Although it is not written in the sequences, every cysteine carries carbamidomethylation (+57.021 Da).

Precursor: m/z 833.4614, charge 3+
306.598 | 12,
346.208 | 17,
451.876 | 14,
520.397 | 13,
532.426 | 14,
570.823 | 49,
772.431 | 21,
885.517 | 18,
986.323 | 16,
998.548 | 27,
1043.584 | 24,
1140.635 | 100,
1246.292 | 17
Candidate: LVQGSVLSVDYPVPSAIQNAIQAK selected as M+1 (90%)
Chemical formula: C112H185N29O35 | Theoretical neutral mass: 2496.3588 Da | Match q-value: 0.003 | Residues the ladder does not order: L1-D10, Y11-V13, S15-A16, Q18-I21, Q22-K24
Fragment matches: 346.208 = y3; 772.431 = y7; 885.517 = y8; 1043.584 = y10; 1140.635 = y11; 570.823 = y11++; 998.548 = b10

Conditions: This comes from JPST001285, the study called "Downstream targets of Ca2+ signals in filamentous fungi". Sample details: organism: Aspergillus nidulans. The digestion used trypsin. Fragment spectra were generated by HCD and measured on Q Exactive.